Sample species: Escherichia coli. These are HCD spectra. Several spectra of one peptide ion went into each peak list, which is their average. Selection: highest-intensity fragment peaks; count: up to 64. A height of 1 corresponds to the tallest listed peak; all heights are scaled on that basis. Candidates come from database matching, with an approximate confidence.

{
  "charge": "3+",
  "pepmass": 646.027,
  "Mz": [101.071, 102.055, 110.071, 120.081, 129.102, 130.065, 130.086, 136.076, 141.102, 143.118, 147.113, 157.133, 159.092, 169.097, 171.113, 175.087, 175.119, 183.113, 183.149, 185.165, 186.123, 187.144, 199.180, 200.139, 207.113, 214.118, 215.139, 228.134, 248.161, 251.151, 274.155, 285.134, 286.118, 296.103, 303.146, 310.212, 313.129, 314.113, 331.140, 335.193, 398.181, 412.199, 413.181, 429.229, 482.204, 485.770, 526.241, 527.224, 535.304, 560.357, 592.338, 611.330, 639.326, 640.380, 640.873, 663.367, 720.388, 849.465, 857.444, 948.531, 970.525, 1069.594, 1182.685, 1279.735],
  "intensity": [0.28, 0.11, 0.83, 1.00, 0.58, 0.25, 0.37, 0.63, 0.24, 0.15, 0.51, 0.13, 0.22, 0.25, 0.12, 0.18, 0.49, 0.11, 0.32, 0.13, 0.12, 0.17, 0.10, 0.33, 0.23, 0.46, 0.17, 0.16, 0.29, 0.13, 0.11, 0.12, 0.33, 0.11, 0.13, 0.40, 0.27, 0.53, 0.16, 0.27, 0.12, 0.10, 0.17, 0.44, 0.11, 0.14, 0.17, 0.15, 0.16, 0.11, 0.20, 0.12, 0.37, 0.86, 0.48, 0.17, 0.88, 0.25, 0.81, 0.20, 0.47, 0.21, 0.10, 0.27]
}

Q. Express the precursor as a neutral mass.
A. Multiplying (m/z − 1.00728) by 3 gives a neutral mass of 1935.059 Da.

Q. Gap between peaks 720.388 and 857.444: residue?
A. The gap amounts to 137.056; the matching residue is histidine (H) at residue mass 137.059.

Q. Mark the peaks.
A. {"147.113": "y1", "248.161": "y2", "335.193": "y3", "592.338": "y6", "663.367": "y7", "720.388": "y8", "857.444": "y9", "429.229": "y9²⁺", "970.525": "y10", "485.770": "y10²⁺", "1069.594": "y11", "535.304": "y11²⁺", "1182.685": "y12", "1279.735": "y13", "331.140": "b2", "129.102": "y1-H2O", "130.086": "y1-NH3", "313.129": "b2-H2O", "314.113": "b2-NH3", "412.199": "b3-H2O", "413.181": "b3-NH3", "526.241": "b4-H2O", "527.224": "b4-NH3", "639.326": "b5-H2O", "849.465": "b7-H2O", "948.531": "b8-H2O", "303.146": "a2", "143.118": "GL-CO internal", "171.113": "GL internal", "186.123": "VN-CO internal", "200.139": "NL-CO internal", "214.118": "VN internal", "228.134": "NL internal", "251.151": "LH internal", "310.212": "PLV internal", "560.357": "PLVLH internal", "110.071": "imm(H)"}

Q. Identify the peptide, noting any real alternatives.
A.
  Q(ox)WVNLPLVLHGASGLSTK, 0.99